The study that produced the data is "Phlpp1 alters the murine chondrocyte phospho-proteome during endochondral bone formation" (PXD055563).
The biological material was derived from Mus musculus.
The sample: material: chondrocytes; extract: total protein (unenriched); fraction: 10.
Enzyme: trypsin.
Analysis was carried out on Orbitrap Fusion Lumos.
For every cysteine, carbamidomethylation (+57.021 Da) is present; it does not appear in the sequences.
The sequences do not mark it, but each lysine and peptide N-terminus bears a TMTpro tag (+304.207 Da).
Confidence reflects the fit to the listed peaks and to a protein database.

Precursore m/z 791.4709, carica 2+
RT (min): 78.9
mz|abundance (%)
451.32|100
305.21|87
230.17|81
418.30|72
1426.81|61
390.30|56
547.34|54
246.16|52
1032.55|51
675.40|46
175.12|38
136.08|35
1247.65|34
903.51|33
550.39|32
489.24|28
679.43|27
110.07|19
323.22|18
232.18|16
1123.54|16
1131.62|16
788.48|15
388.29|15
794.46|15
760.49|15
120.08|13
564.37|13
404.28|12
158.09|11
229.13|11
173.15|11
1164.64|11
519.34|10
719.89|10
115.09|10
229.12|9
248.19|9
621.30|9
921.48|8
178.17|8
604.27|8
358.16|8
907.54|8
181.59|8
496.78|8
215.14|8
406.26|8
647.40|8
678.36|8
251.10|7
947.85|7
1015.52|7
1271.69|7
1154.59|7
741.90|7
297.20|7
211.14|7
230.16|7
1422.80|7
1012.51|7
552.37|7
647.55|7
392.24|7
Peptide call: IEQLDEVK
Assignment confidence: 0.99
Runners-up: none in contention
Precursor mass error: +0.1 ppm | Intensity explained: 50% | Source protein: Nischarin (Nisch, Q80TM9) | Residues: 391-398 | Organism: Mus musculus
Fragment matches: internal LD (229.12) | whole tag (305.21) | internal LDE (358.16) | a1 (390.30) | b1 (418.30) | y1 (451.32) | a2 (519.34) | b2 (547.34) | y2 (550.39) | a3 (647.40) | b3 (675.40) | y3 (679.43) | a4 (760.49) | b4 (788.48) | y4 (794.46) | b5 (903.51) | y5 (907.54) | b6-NH3 (1015.52) | b6 (1032.55) | b7 (1131.62) | y7 (1164.64)